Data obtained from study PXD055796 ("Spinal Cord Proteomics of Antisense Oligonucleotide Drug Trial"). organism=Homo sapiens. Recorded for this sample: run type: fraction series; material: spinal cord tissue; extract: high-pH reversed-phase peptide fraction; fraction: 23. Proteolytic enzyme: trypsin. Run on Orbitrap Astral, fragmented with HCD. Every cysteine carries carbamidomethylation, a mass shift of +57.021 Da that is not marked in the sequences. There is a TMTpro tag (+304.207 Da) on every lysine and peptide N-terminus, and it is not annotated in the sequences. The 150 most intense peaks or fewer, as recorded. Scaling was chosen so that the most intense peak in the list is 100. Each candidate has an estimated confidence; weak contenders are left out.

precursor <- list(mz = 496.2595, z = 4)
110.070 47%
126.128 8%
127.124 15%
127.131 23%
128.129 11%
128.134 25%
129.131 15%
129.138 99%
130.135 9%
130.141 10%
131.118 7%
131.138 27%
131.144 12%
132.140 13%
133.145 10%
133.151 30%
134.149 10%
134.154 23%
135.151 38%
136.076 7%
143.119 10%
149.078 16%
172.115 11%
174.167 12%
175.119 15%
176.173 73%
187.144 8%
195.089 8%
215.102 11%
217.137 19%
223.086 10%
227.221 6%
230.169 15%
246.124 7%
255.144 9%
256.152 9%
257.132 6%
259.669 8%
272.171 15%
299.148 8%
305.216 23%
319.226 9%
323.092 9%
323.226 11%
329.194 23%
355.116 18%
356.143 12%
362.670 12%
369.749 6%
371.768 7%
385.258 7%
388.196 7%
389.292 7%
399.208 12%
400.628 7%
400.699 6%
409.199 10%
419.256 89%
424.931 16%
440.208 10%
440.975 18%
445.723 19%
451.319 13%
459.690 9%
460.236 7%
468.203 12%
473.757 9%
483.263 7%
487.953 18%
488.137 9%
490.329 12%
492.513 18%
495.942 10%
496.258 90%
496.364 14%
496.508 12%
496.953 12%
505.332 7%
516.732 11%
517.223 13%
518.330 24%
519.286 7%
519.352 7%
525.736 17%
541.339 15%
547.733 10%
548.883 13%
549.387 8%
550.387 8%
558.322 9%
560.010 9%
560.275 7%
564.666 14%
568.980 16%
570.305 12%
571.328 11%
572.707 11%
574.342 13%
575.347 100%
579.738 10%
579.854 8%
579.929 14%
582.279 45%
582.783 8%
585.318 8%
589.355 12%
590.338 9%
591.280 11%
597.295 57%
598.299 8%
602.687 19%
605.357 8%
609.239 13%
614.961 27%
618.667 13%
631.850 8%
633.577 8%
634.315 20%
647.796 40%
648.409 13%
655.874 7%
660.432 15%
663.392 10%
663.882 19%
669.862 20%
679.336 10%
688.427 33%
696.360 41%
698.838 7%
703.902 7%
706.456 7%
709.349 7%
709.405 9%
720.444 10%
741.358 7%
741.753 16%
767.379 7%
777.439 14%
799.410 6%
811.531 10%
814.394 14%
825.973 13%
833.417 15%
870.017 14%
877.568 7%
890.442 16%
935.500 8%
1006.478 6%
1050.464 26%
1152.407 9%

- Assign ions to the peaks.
  175.119: y1 | 272.171: y2 | 329.194: y3 | 460.236: y4 | 597.295: y5 | 299.148: y5^2 | 696.360: y6 | 833.417: y7 | 890.442: y8 | 445.723: y8^2 | 1050.464: y9 | 525.736: y9^2 | 582.279: y10^2 | 647.796: y11^2 | 419.256: b1 | 518.330: b2 | 575.347: b3 | 688.427: b4 | 255.144: y2-NH3 | 679.336: y6-NH3 | 517.223: y9-NH3^2 | 558.322: b3-NH3 | 490.329: a2 | 660.432: a4 | 496.258: prec^4 | 355.116: int. CGH | 468.203: int. ICGH | 110.070: imm H | 126.128: reporter | 127.124: reporter | 127.131: reporter | 128.129: reporter | 128.134: reporter | 129.131: reporter | 129.138: reporter | 130.135: reporter | 130.141: reporter | 131.138: reporter | 131.144: reporter | 132.140: reporter | 133.145: reporter | 133.151: reporter | 134.149: reporter | 134.154: reporter | 135.151: reporter | 496.508: prec^4 iso1 | 582.783: y10^2 iso1 | 598.299: y5 iso1

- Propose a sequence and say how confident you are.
  - NVGLMICGHVHMGPR (confidence 0.99)

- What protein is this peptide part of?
  Solute carrier family 12 member 2 (SLC12A2, P55011), residues 814 to 828.

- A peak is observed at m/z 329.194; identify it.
  m/z 329.194 corresponds to y3, i.e. the last 3 residues (GPR), charge 1+.